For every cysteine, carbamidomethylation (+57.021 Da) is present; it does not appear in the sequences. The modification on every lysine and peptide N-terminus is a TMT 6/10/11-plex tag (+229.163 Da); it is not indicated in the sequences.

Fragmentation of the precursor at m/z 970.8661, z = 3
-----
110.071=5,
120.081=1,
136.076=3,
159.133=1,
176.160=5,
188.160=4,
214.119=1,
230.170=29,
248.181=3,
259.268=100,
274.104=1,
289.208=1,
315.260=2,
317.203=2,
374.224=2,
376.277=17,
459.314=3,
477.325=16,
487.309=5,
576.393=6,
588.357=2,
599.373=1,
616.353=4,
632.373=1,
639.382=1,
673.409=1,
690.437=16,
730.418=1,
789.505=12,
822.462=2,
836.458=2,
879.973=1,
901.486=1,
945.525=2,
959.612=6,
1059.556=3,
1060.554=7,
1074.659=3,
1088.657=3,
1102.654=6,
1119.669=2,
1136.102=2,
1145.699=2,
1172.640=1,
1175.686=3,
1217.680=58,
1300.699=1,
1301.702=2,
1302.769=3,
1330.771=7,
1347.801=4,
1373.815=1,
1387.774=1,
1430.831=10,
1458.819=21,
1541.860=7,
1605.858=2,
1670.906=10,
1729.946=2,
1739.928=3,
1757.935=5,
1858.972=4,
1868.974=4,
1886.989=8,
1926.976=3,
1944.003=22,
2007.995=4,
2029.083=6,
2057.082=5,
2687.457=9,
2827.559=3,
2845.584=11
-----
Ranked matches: {"SGLEKEDLQM[Oxidation]ESEGIVNVTK via the M+1 peak": 0.90}
Elemental formula: C116[13C]12H216N27[15N]3O43S
Explained intensity: 59%
Bond coverage: 18 of 19
Measured neutral mass: 2909.576 Da (M+1 peak)
Fragment ions: 230.170 -> intact tag; 274.104 -> int(SEG); 289.208 -> a1; 317.203 -> b1; 374.224 -> b2; 376.277 -> y1; 459.314 -> a3; 477.325 -> y2; 487.309 -> b3; 576.393 -> y3; 588.357 -> a4; 616.353 -> b4; 673.409 -> y4-NH3; 690.437 -> y4; 789.505 -> y5; 959.612 -> y7; 1074.659 -> a6; 1088.657 -> y8; 1102.654 -> b6; 1175.686 -> y9; 1217.680 -> b7; 1302.769 -> a8; 1330.771 -> b8; 1387.774 -> y11-CH4SO; 1430.831 -> a9; 1458.819 -> b9; 1541.860 -> b10-CH4SO; 1605.858 -> b10; 1670.906 -> b11-CH4SO; 1757.935 -> b12-CH4SO; 1886.989 -> b13-CH4SO; 1944.003 -> b14-CH4SO; 2007.995 -> b14; 2057.082 -> b15-CH4SO

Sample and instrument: Sample from Bacillus subtilis PY79. Conditions of this sample: strain: PY79; material: mature spores; extract: high pH reversed-phase peptide fraction; fraction: 3. Digestion was done with trypsin. The instrument used was Orbitrap Fusion.